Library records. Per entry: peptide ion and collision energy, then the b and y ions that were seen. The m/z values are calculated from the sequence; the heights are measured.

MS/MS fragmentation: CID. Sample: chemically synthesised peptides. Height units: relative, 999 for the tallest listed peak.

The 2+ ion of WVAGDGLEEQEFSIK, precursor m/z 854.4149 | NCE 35
260.1969   61 "y2" / 286.1550   252 "b2" / 347.2289   176 "y3" / 357.1921   210 "b3" / 414.2136   870 "b4" / 494.2973   200 "y4" / 505.2455   79 "y8++" / 529.2405   219 "b5" / 586.2620   103 "b6" / 590.2982   153 "y10++"
623.3399   321 "y5" / 676.3224   156 "y12++" / 699.3461   367 "b7" / 711.8410   951 "y13++" / 751.3985   320 "y6" / 761.3752   280 "y14++" / 828.3887   415 "b8" / 880.4411   463 "y7" / 957.4312   103 "b9" / 1009.4836   855 "y8"
1085.4899   67 "b10" / 1122.5677   225 "y9" / 1179.5892   542 "y10" / 1214.5323   128 "b11" / 1294.6161   177 "y11" / 1351.6376   474 "y12" / 1361.6008   107 "b12" / 1422.6747   999 "y13" / 1448.6328   95 "b13" / 1521.7432   27 "y14"
1561.7169   285 "b14"

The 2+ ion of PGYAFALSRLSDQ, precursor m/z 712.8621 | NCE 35
262.1034   96 "y2" / 318.1448   204 "b3" / 349.1354   77 "y3" / 353.1799   1 "y6++" / 389.1819   230 "b4" / 445.2405   6 "y8++" / 462.2195   88 "y4" / 482.2560   100 "b9++" / 518.7747   17 "y9++" / 536.2504   271 "b5"
538.7980   63 "b10++" / 554.2933   3 "y10++" / 582.3140   81 "b11++" / 607.2875   340 "b6" / 618.3206   248 "y5" / 635.8250   9 "y11++" / 639.8275   999 "b12++" / 664.3357   3 "y12++" / 705.3526   464 "y6" / 720.3715   82 "b7"
807.4036   99 "b8" / 818.4366   580 "y7" / 889.4738   764 "y8" / 963.5047   292 "b9" / 1036.5422   566 "y9" / 1076.5887   387 "b10" / 1107.5793   206 "y10" / 1163.6207   281 "b11" / 1270.6426   60 "y11" / 1278.6477   226 "b12"
1327.6641   43 "y12"

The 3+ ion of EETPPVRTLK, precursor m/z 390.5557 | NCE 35
147.1128   2 "y1" / 181.1259   1 "y3++" / 259.0925   12 "b2" / 259.1765   12 "y4++" / 260.1969   2 "y2" / 308.7107   2 "y5++" / 357.2371   79 "y6++" / 360.1401   2 "b3" / 361.2445   4 "y3" / 405.7634   999 "y7++"
456.2873   211 "y8++" / 457.1929   6 "b4" / 517.3456   1 "y4" / 653.3141   1 "b6" / 713.4669   1 "y6"

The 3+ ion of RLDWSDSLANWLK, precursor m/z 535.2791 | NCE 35
260.1969   45 "y2" / 270.1924   11 "b2" / 286.1530   30 "b4++" / 316.1818   30 "y5++" / 329.6690   20 "b5++" / 372.7238   65 "y6++" / 385.2194   36 "b3" / 387.1825   28 "b6++" / 416.2398   101 "y7++" / 430.6985   147 "b7++"
446.2762   53 "y3" / 473.7533   159 "y8++" / 487.2405   399 "b8++" / 517.2693   236 "y9++" / 522.7591   306 "b9++" / 560.3191   238 "y4" / 571.2987   65 "b4" / 579.7805   32 "b10++" / 610.3090   10 "y10++" / 631.3562   999 "y5"
658.3307   69 "b5" / 672.8202   84 "b11++" / 724.3644   8 "y12++" / 729.3622   284 "b12++" / 744.4403   90 "y6" / 773.3577   70 "b6" / 831.4723   48 "y7" / 860.3897   137 "b7" / 946.4993   10 "y8" / 973.4738   23 "b8"
1033.5312   1 "y9" / 1044.5109   1 "b9" / 1344.6332   1 "b11"

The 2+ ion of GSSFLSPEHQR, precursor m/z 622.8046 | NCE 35
175.1190   2 "y1" / 232.0928   6 "b3" / 303.1775   60 "y2" / 333.6695   73 "y5++" / 377.1855   48 "y6++" / 379.1612   30 "b4" / 433.7276   31 "y7++" / 440.2365   93 "y3" / 492.2453   54 "b5" / 507.2618   234 "y8++"
550.7778   188 "y9++" / 569.2791   29 "y4" / 579.2773   65 "b6" / 594.2938   58 "y10++" / 666.3318   827 "y5" / 676.3301   2 "b7" / 753.3638   999 "y6" / 805.3727   16 "b8" / 866.4479   263 "y7" / 942.4316   70 "b9"
1013.5163   37 "y8" / 1070.4901   40 "b10" / 1100.5483   5 "y9" / 1187.5803   1 "y10"

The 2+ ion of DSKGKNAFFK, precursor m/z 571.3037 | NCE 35
203.0663   18 "b2" / 294.1812   81 "y2" / 331.1612   69 "b3" / 351.1825   24 "b7++" / 377.7159   41 "y6++" / 388.1827   50 "b4" / 406.2267   36 "y7++" / 424.7167   81 "b8++" / 441.2496   156 "y3" / 470.2742   380 "y8++"
498.2509   315 "b9++" / 512.2867   213 "y4" / 513.7902   999 "y9++" / 516.2776   126 "b5" / 626.3297   112 "y5" / 630.3206   45 "b6" / 701.3577   77 "b7" / 754.4246   154 "y6" / 811.4461   334 "y7" / 848.4261   109 "b8"
939.5411   37 "y8" / 995.4945   352 "b9" / 1026.5731   2 "y9"

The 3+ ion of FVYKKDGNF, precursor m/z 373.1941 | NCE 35
166.0863   169 "y1" / 247.1441   183 "b2" / 269.6548   5 "b4++" / 280.1292   5 "y2" / 290.6399   62 "y5++" / 333.7023   9 "b5++" / 391.2158   19 "b6++" / 410.2074   14 "b3" / 419.7265   17 "b7++" / 436.2191   999 "y7++"
452.1776   7 "y4" / 476.7480   140 "b8++" / 485.7533   272 "y8++" / 538.3024   3 "b4" / 580.2725   19 "y5" / 666.3973   1 "b5" / 708.3675   5 "y6" / 838.4457   2 "b7" / 871.4308   1 "y7"

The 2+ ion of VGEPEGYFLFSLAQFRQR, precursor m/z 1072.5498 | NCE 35
303.1775   2 "y2" / 383.1925   1 "b4" / 459.2786   4 "y3" / 512.2351   5 "b5" / 569.2566   3 "b6" / 606.3470   7 "y4" / 633.3593   13 "y10++" / 732.3199   10 "b7" / 734.4056   10 "y5" / 788.4252   90 "y12++"
805.4427   17 "y6" / 816.9359   435 "y13++" / 879.3883   12 "b8" / 881.4572   8 "y14++" / 918.5268   15 "y7" / 921.4647   106 "b16++" / 929.9836   999 "y15++" / 985.4940   33 "b17++" / 992.4724   47 "b9" / 994.5049   29 "y16++"
1005.5588   26 "y8" / 1023.0156   13 "y17++" / 1139.5408   10 "b10" / 1152.6272   23 "y9" / 1226.5729   2 "b11" / 1265.7113   13 "y10" / 1339.6569   3 "b12" / 1410.6940   4 "b13" / 1412.7798   9 "y11" / 1538.7526   4 "b14"
1575.8430   2 "y12" / 1632.8645   3 "y13" / 1685.8210   9 "b15" / 1761.9071   1 "y14" / 1841.9221   21 "b16" / 1858.9598   2 "y15" / 1969.9807   23 "b17" / 1988.0024   16 "y16"

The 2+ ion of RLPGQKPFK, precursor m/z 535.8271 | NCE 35
260.1681   3 "y4++" / 270.1924   128 "b2" / 294.1812   54 "y2" / 324.1974   2 "y5++" / 340.7137   8 "b6++" / 367.2452   23 "b3" / 389.2401   133 "b7++" / 391.2340   515 "y3" / 401.2345   14 "y7++" / 424.2667   32 "b4"
457.7766   26 "y8++" / 462.7743   262 "b8++" / 519.3289   103 "y4" / 552.3253   183 "b5" / 647.3875   12 "y5" / 680.4202   999 "b6" / 704.4090   16 "y6" / 777.4730   16 "b7" / 801.4617   95 "y7" / 914.5458   36 "y8"
924.5414   132 "b8"

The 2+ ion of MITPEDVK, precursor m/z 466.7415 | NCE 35
147.1128   7 "y1" / 245.1318   294 "b2" / 246.1812   121 "y2" / 294.1554   1 "y5++" / 344.6792   31 "y6++" / 346.1795   146 "b3" / 361.2082   4 "y3" / 401.2213   6 "y7++" / 443.2323   31 "b4" / 490.2508   2 "y4"
572.2748   3 "b5" / 587.3035   260 "y5" / 687.3018   82 "b6" / 688.3512   999 "y6" / 786.3702   8 "b7" / 801.4352   81 "y7"

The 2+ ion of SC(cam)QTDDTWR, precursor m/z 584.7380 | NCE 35
175.1190   25 "y1" / 248.0699   425 "b2" / 289.1401   12 "y4++" / 361.1983   128 "y2" / 376.1285   118 "b3" / 397.1774   4 "y6++" / 461.2067   57 "y7++" / 462.2459   204 "y3" / 477.1762   144 "b4" / 541.2220   112 "y8++"
577.2729   247 "y4" / 592.2031   17 "b5" / 692.2998   297 "y5" / 707.2301   93 "b6" / 793.3475   760 "y6" / 808.2778   52 "b7" / 921.4061   999 "y7" / 994.3571   47 "b8"

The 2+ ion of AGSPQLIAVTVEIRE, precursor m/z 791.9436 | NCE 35
304.1616   87 "y2" / 313.1506   7 "b4" / 417.2456   125 "y3" / 423.2400   12 "y7++" / 441.2092   19 "b5" / 515.3006   1 "y9++" / 546.2882   338 "y4" / 554.2933   118 "b6" / 645.3566   220 "y5" / 667.3774   284 "b7"
684.3983   883 "y12++" / 718.4170   517 "b14++" / 727.9143   80 "y13++" / 738.4145   145 "b8" / 746.4043   610 "y6" / 756.4250   8 "y14++" / 837.4828   252 "b9" / 845.4727   435 "y7" / 916.5098   999 "y8" / 938.5306   79 "b10"
1029.5939   375 "y9" / 1037.5990   55 "b11" / 1142.6780   128 "y10" / 1166.6416   55 "b12" / 1270.7366   16 "y11" / 1279.7256   69 "b13" / 1367.7893   16 "y12" / 1454.8213   2 "y13"

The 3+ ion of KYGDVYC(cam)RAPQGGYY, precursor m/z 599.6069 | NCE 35
182.0812   48 "y1" / 232.6106   1 "b4++" / 282.1448   1 "b5++" / 292.1656   2 "b2" / 345.1445   40 "y2" / 349.1870   2 "b3" / 363.6765   5 "b6++" / 402.1660   12 "y3" / 443.6918   8 "b7++" / 456.2221   6 "y8++"
459.1874   42 "y4" / 464.2140   3 "b4" / 521.7424   71 "b8++" / 536.2375   18 "y9++" / 557.2609   118 "b9++" / 563.2824   18 "b5" / 605.7873   1 "b10++" / 617.7691   2 "y10++" / 667.3033   3 "y11++" / 669.8166   184 "b11++"
684.2988   51 "y6" / 698.3273   64 "b12++" / 726.8381   254 "b13++" / 753.3275   2 "y13++" / 755.3359   28 "y7" / 808.3698   999 "b14++" / 834.8592   11 "y14++" / 886.3763   3 "b7" / 911.4370   8 "y8" / 1042.4774   2 "b8"
1071.4677   5 "y9" / 1113.5146   1 "b9"

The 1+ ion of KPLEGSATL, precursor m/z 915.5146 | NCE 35
304.1867   56 "y3" / 339.2391   23 "b3" / 391.2187   7 "y4" / 448.2402   13 "y5" / 468.2816   245 "b4" / 525.3031   190 "b5" / 577.2828   165 "y6" / 612.3351   244 "b6" / 683.3723   869 "b7" / 690.3668   229 "y7"
784.4199   999 "b8" / 787.4196   480 "y8"